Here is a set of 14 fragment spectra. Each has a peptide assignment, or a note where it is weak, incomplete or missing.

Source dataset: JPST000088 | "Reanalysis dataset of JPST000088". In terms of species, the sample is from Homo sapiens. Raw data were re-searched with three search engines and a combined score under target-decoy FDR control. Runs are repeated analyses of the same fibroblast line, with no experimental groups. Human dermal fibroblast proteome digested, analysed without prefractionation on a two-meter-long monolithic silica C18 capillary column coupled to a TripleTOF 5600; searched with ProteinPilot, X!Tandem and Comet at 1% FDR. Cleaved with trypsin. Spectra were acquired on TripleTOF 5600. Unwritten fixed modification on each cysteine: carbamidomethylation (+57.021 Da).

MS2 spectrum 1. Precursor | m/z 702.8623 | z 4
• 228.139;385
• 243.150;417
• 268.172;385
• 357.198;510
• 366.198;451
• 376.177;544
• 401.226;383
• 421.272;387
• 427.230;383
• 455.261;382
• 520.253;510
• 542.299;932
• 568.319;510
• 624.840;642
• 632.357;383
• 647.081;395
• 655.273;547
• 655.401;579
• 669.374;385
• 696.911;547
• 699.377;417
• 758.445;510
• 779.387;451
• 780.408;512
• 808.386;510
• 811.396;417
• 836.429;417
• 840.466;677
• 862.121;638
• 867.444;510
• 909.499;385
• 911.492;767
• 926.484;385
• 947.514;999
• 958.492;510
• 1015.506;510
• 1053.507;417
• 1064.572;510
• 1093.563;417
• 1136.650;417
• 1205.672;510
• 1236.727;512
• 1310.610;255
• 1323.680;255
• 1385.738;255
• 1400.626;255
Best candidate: unknown

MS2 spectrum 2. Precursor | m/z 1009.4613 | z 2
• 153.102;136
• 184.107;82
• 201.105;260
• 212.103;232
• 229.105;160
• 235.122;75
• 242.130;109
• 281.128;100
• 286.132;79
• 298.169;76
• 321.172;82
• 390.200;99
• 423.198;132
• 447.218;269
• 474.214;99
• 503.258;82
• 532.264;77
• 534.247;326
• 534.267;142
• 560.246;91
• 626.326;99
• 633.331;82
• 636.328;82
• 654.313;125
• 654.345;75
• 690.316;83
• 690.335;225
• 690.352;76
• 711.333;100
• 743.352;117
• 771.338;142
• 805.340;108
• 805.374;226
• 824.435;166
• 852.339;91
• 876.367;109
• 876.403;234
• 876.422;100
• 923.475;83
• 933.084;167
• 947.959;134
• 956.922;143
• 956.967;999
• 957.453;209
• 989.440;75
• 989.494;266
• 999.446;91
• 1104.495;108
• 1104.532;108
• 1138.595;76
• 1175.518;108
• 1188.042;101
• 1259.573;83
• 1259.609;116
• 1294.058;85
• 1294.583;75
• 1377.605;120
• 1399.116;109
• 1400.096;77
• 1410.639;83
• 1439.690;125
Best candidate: no reliable match

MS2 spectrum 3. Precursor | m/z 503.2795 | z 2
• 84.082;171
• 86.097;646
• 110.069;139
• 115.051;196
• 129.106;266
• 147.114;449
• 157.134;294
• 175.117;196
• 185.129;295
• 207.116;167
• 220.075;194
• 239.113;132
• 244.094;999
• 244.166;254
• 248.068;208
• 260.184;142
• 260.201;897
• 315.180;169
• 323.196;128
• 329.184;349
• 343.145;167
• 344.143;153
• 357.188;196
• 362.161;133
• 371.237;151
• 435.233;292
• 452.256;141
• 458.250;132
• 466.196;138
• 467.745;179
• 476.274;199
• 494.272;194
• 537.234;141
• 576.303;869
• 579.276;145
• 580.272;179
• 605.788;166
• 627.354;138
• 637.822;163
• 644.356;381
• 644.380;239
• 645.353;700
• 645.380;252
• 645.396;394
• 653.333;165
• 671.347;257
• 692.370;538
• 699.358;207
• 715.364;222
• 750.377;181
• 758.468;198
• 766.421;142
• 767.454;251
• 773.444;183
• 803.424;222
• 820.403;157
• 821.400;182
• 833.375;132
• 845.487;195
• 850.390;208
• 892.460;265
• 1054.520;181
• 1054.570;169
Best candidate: no peptide assigned

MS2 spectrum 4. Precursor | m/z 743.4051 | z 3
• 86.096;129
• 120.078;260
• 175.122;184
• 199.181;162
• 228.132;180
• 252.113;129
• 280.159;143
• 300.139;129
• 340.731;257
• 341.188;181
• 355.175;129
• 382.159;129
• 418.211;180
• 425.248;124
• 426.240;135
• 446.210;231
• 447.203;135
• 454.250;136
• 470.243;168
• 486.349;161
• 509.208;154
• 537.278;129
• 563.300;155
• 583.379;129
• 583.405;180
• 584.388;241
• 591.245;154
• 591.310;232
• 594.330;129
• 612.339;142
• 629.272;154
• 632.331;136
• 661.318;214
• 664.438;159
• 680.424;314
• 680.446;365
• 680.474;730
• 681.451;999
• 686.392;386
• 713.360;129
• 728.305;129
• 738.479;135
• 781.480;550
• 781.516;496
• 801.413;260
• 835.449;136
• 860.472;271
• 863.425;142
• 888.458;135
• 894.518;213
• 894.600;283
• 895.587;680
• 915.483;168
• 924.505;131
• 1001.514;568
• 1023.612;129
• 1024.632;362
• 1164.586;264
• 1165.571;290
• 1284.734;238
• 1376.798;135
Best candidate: LLAGEGPDVLVYSLDFGGHLR (more likely than not)
Fragment ions:
ion	m/z
imm. L/I	86.10
imm. F	120.08
y1	175.12
a2	199.18
y11 2+	632.33
y7	801.41
y15-H2O 2+	835.45
y9	1001.51
y10	1164.59

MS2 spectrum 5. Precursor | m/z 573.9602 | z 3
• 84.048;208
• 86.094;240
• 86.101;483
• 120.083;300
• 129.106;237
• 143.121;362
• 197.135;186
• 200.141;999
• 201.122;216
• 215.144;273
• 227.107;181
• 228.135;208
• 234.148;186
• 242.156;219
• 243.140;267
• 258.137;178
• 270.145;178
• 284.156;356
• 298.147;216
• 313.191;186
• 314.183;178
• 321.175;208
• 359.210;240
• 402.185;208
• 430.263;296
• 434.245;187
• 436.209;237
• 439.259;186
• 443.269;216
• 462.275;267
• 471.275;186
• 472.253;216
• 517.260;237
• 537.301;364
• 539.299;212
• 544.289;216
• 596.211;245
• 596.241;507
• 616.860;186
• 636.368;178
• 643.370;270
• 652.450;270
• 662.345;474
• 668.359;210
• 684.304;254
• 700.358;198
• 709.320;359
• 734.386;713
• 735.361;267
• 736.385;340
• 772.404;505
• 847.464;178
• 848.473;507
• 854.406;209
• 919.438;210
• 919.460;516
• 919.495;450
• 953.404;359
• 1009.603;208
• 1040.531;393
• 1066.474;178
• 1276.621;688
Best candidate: unknown

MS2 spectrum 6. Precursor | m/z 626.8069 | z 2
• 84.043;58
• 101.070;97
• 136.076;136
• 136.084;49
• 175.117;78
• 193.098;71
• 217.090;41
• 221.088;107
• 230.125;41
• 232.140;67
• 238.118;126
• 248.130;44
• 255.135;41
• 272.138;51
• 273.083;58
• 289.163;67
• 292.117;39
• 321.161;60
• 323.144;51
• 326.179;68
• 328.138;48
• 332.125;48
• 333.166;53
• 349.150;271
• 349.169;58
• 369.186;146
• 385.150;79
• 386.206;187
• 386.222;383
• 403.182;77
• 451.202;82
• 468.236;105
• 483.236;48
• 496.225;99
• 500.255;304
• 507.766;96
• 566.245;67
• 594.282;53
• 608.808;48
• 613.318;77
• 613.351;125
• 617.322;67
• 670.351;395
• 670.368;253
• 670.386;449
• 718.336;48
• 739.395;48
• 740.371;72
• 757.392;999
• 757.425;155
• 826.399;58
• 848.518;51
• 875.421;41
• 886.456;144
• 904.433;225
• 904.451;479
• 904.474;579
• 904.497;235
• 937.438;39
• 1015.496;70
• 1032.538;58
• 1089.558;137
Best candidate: unidentified

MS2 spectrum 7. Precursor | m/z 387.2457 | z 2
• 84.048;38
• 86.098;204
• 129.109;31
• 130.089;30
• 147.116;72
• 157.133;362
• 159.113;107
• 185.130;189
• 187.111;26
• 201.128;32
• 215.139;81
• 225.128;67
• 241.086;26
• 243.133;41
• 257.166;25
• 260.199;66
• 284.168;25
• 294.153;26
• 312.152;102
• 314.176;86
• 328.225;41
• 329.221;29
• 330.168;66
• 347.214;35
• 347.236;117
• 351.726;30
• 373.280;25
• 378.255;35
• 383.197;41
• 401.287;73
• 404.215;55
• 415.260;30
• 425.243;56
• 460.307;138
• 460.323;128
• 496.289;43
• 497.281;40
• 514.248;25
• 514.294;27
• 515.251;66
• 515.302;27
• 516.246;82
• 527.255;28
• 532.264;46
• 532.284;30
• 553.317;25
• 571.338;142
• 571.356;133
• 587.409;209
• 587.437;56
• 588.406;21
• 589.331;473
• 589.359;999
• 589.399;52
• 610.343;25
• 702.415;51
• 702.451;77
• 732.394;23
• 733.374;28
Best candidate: AIELSLK (more likely than not)
Fragment ions:
ion	m/z
imm. L/I	86.10
y1-NH3	130.09
y1	147.12
a2	157.13
b2	185.13
y2	260.20
b3	314.18
y3-H2O	329.22
int(ELS)	330.17
y3	347.24
y6 2+	351.73
y4	460.31
b5-H2O	496.29
b5	514.29
y5-H2O	571.34
y5	589.36
y6	702.45

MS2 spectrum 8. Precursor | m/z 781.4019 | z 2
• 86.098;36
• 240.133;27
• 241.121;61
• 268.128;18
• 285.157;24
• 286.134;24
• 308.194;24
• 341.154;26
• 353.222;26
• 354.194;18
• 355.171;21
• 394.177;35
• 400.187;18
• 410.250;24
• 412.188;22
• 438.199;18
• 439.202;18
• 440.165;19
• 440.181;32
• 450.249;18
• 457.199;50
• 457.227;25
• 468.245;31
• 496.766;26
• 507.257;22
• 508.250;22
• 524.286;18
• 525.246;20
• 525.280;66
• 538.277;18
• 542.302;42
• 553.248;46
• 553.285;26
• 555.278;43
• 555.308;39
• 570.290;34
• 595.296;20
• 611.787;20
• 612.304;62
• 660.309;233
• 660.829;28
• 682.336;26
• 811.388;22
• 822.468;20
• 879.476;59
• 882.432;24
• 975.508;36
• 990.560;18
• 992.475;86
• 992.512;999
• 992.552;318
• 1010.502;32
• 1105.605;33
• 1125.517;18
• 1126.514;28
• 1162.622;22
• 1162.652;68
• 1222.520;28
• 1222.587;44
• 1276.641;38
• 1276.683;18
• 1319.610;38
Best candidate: no reliable match

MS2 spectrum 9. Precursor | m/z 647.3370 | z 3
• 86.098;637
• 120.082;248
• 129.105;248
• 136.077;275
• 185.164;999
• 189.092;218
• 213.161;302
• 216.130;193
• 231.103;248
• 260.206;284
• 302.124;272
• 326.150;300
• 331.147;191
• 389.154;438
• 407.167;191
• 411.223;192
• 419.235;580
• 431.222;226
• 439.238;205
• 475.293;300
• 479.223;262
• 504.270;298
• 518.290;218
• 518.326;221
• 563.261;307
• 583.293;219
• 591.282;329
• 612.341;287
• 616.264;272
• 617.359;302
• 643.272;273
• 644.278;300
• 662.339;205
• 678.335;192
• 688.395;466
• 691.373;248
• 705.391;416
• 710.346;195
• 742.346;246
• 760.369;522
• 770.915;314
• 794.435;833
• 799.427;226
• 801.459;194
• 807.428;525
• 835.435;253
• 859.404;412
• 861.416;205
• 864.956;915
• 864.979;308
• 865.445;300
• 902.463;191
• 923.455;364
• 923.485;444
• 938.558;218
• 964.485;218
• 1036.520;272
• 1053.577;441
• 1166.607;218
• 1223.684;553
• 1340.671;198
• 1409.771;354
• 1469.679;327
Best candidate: unknown

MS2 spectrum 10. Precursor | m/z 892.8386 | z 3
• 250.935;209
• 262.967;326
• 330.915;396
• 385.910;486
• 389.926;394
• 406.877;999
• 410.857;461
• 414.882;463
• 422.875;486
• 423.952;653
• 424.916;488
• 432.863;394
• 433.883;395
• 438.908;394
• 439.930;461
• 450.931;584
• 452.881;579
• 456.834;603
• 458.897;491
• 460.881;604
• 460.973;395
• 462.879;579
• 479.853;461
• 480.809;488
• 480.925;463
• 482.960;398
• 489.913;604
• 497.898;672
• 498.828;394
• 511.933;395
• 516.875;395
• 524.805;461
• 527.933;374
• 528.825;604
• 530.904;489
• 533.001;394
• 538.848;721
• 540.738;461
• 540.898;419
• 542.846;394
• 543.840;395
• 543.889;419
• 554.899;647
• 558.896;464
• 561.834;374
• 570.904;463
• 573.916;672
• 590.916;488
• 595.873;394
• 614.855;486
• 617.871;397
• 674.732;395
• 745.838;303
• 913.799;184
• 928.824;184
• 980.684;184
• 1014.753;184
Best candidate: not identified

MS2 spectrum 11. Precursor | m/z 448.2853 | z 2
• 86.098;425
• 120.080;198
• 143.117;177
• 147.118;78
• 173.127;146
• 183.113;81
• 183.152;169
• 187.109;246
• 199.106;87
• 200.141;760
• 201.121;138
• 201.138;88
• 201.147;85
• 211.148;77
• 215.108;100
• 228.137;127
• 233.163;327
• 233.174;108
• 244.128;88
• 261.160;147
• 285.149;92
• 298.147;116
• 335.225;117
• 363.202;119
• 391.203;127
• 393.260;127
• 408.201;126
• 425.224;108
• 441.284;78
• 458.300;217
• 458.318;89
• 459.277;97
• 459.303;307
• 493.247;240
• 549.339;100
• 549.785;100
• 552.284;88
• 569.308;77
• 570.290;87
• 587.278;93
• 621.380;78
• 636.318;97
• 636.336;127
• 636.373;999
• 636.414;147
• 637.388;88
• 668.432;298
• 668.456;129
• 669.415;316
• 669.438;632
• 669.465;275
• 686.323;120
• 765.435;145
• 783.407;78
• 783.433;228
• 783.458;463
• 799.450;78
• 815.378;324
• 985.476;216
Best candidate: no confident match

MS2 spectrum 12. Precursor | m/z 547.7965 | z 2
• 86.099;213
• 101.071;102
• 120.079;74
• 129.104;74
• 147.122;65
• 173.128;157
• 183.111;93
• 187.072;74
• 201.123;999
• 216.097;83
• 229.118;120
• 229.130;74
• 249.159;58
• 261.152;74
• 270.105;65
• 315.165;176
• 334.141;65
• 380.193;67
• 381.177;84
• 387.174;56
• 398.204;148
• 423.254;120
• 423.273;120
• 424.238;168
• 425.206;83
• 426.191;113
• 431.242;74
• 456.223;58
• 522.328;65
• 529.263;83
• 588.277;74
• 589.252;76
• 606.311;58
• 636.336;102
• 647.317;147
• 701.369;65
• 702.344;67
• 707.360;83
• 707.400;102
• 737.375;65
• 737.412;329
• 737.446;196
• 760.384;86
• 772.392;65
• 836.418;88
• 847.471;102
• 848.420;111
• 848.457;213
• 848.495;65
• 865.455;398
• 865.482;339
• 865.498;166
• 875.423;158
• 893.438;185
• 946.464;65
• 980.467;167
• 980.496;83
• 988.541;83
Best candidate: unidentified

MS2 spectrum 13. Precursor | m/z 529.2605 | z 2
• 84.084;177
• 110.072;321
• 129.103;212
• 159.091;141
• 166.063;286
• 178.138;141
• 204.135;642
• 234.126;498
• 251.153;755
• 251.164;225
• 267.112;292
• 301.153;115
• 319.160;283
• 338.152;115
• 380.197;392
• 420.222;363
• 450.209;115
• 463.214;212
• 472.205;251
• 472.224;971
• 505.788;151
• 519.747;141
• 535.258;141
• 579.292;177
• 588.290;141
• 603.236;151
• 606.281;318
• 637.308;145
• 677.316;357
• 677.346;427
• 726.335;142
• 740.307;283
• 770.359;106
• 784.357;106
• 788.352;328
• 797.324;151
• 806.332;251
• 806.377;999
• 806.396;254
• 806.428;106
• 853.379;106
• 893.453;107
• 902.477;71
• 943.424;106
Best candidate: unassigned

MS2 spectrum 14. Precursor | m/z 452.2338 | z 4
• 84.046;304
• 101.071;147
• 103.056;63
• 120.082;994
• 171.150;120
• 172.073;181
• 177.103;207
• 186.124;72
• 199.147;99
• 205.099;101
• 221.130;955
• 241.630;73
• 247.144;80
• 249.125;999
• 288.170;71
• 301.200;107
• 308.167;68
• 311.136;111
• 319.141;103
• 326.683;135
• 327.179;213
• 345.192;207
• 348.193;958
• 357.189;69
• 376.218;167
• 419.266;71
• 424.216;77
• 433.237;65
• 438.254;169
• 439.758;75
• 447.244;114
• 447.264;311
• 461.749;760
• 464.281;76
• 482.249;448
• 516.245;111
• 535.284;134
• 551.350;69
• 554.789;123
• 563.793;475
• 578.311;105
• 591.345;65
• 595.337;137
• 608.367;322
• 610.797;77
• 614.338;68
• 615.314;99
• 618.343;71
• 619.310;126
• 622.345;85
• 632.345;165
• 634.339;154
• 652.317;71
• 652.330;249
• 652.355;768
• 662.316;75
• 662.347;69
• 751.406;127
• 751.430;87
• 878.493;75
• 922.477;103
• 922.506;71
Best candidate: unassigned